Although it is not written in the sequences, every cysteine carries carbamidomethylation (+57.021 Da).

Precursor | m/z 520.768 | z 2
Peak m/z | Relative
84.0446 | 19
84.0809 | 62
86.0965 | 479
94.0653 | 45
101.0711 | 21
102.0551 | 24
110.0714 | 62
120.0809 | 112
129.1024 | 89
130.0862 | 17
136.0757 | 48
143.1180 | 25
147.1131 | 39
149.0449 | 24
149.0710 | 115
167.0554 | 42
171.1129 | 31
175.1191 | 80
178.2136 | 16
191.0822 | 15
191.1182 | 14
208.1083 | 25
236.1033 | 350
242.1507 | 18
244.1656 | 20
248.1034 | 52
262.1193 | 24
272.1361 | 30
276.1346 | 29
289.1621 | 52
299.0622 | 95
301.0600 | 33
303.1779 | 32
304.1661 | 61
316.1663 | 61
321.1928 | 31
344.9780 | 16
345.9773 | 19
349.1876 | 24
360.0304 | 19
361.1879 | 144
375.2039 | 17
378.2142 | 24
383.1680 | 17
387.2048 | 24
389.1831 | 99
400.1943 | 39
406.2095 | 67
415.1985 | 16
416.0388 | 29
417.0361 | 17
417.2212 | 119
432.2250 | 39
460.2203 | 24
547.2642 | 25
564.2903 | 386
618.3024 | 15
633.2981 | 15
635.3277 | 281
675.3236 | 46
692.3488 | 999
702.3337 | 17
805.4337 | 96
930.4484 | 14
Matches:
1) RT(+79.97)LIQW(+15.99)K (confidence 90%)
Molecular formula: C44H74N13O14P; Backbone bonds with an ion: 3 of 6; Precursor neutral mass: 1039.521 Da; Order not shown by the fragments: R1-I4
Peak assignments: 692.3488 is b5; 86.0965 is imm L/I; 564.2903 is b4; 129.1024 is y1-H2O; 84.0809 is imm K-NH3; 675.3236 is b5-NH3; 147.1131 is y1; 547.2642 is b4-NH3; 460.2203 is y3-NH3; 349.1876 is y2; 101.0711 is imm Q; 84.0446 is imm Q-NH3; 242.1507 is IQ internal; 130.0862 is y1-NH3

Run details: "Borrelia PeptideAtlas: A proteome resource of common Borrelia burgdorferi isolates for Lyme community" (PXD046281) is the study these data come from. The sample analysed here came from Borreliella burgdorferi. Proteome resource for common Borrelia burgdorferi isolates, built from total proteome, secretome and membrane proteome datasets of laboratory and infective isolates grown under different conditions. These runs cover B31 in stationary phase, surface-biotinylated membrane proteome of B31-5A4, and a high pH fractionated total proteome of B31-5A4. Recorded for this sample: run type: fraction series; strain: B31-5A4; extract: total proteome, high pH reversed-phase fractionation; fraction: fraction 6.